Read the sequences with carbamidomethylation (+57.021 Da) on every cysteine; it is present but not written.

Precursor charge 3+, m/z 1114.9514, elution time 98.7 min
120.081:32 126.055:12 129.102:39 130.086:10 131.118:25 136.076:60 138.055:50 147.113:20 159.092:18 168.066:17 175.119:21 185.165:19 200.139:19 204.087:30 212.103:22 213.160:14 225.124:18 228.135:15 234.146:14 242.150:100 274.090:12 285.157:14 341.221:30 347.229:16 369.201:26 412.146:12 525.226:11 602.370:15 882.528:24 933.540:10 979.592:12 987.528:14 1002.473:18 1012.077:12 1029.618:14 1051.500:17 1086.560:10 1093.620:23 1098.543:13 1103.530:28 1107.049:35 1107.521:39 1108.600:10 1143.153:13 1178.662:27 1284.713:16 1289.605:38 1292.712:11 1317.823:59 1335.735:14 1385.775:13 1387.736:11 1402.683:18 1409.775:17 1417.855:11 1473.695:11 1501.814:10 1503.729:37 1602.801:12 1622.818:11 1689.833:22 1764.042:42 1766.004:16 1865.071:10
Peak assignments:
- 147.113: y1
- 234.146: y2
- 347.229: y3
- 979.592: y9
- 1317.823: y12
- 1764.042: y16
- 882.528: y16^2
- 1865.071: y17
- 1012.077: y19^2
- 1093.620: y20^2
- 1143.153: y21^2
- 1178.662: y22^2
- 1335.735: y25^2
- 1501.814: y28^2
- 242.150: b2
- 341.221: b3
- 987.528: b9
- 129.102: y1-H2O
- 130.086: y1-NH3
- 602.370: y11-NH3^2
- 225.124: b2-NH3
- 185.165: int(LV-CO)
- 200.139: int(QV-CO)
- 213.160: int(LV)
- 228.135: int(QV)
- 285.157: int(QVG)
- 120.081: Imm-F
- 136.076: Imm-Y
Sequence: LQVGQFSNIAVYSATPSYVPIKGISYLVLSK - 90%
Modified residues: none; Precursor mass error: +1.5 ppm; Backbone bonds with an ion: 14 of 30; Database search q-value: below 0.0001; Precursor neutral mass: 3341.832 Da; Order not fixed by the main ion series: L1-Q2, G4-F6, S7-I9, S13-A14, P16-V19, P20-K22, G23-V28

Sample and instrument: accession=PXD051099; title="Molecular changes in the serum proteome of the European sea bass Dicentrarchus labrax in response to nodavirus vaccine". Sample: Dicentrarchus labrax. Conditions of this sample: material: blood serum. Protease: trypsin. Acquisition was done on Orbitrap Exploris 480.